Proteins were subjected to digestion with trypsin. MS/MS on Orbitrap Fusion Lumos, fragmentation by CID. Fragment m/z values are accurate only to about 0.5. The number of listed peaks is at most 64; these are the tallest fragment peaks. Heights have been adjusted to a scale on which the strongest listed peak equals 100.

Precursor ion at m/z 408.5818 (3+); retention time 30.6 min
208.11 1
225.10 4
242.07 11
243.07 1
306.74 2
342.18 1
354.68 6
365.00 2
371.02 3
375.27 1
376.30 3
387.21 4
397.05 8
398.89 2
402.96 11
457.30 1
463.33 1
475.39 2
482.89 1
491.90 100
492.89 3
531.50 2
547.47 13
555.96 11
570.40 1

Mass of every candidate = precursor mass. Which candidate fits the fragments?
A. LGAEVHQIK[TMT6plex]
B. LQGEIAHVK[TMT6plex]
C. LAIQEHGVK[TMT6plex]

Option B. Matched b and y ion counts: 5 for A, 10 for B and 5 for C.

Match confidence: confident
Peak identities: 376.30 y1, 475.39 y2, 398.89 y5^2+, 491.90 y7^2+, 555.96 y8^2+, 371.02 y8^3+, 242.07 b2, 225.10 b2-NH3, 402.96 p-H2O^3+